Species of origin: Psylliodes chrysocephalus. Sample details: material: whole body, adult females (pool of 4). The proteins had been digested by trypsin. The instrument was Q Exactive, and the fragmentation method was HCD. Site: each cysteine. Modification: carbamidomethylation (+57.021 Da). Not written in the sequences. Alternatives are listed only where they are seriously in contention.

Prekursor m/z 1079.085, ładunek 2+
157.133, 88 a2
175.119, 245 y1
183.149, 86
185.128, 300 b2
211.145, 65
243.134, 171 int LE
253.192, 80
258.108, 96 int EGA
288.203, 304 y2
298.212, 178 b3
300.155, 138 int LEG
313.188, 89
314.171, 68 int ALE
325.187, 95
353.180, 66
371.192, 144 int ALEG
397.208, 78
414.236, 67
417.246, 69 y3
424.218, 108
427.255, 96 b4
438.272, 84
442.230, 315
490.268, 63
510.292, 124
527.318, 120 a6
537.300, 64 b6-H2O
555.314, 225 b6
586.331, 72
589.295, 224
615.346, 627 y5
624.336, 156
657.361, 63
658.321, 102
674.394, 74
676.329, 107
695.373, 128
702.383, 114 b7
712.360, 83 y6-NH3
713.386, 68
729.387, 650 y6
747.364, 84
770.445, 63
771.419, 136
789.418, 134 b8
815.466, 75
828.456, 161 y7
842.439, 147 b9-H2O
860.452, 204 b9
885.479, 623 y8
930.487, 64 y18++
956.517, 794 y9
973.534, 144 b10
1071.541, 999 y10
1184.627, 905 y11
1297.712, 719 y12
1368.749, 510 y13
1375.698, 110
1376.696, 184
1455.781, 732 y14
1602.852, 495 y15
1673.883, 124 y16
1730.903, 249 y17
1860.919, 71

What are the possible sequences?
LALEGAFSALLDAGVNPTEIR
Confidence: near certain, 99%